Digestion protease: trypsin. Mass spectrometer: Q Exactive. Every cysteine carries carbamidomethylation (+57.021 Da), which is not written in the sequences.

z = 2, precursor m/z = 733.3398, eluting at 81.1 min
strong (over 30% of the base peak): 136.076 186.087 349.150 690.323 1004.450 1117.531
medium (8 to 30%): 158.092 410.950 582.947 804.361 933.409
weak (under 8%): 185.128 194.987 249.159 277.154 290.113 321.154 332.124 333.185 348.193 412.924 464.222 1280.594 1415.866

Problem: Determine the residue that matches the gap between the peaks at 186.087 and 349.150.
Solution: The spacing of 163.063 matches tyrosine (Y), whose residue mass is 163.063.

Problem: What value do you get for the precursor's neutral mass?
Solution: 1464.665 Da, found by subtracting 1.00728 from the m/z and multiplying the difference by 2.

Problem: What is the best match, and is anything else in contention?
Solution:
1. NAYLAENPEMASR - near certain, 99%

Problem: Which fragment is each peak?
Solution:
mz,ion
136.076,Y immonium
158.092,a_2
185.128,int(LA)
186.087,b_2
249.159,int(YL-CO)
277.154,int(YL)
321.154,a_3
332.124,b_3-NH3
333.185,y_3
348.193,int(AYL)
349.150,b_3
690.323,y_6
804.361,y_7
933.409,y_8
1004.450,y_9
1117.531,y_10
1280.594,y_11

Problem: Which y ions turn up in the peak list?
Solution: y3, y6, y7, y8, y9, y10 and y11.

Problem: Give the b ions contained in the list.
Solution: b2 and b3.